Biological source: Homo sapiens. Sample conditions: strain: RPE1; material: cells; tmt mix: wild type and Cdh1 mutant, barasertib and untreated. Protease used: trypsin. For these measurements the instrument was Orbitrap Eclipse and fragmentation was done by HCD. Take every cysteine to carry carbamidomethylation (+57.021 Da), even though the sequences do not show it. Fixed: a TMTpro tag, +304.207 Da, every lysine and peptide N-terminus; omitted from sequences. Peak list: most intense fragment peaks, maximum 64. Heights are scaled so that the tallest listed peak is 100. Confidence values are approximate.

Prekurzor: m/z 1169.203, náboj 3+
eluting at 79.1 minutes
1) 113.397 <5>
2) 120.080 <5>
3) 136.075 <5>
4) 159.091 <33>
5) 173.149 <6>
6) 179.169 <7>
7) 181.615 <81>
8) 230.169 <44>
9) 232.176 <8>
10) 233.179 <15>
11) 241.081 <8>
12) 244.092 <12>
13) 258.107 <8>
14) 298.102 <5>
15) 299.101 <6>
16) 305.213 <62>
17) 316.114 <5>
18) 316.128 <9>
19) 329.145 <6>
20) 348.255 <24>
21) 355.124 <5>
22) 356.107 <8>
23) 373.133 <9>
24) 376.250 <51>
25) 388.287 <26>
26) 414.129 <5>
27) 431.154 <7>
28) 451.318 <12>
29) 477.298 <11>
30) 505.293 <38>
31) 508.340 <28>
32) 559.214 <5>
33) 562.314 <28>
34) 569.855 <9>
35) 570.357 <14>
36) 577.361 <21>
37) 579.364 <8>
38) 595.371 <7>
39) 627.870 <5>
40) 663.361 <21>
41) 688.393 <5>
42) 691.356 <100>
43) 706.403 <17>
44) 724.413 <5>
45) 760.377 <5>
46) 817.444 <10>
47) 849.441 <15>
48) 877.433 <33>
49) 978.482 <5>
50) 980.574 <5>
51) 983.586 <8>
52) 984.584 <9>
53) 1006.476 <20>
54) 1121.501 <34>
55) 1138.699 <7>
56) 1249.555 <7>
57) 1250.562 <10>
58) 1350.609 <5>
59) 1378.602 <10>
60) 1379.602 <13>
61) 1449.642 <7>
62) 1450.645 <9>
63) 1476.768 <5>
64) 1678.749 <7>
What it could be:
  AEGEWEDQEALDYFS(ph)DKES(ph)GK, probability 0.55
  AEGEWEDQEALDY(ph)FSDKES(ph)GK, probability 0.30
  AEGEWEDQEALDY(ph)FS(ph)DKESGK, probability 0.10
The fragments leave the site open.
Neutral mass: 3504.587 Da
Marked peaks, assuming the first:
  120.080 imm F
  136.075 imm Y
  159.091 imm W
  244.092 internal DQ
  258.107 internal QE
  298.102 internal EGE-H2O
  305.213 intact tag
  316.114 internal EGE
  316.128 internal EW
  329.145 internal QEA
  348.255 a1
  355.124 internal EDQ-H2O
  373.133 internal EDQ
  376.250 b1
  431.154 internal WED
  451.318 y1
  477.298 a2
  505.293 b2
  508.340 y2
  559.214 internal WEDQ
  562.314 b3
  569.855 y5-H3PO4(2+)
  577.361 y3-H3PO4
  663.361 a4
  691.356 b4
  706.403 y4-H3PO4
  849.441 a5
  877.433 b5
  978.482 a6
  1006.476 b6
  1121.501 b7
  1138.699 y5-H3PO4
  1249.555 b8
  1250.562 y15(2+)
  1350.609 a9
  1378.602 b9
  1379.602 b9 13C
  1449.642 b10
  1450.645 b19-H3PO4(2+)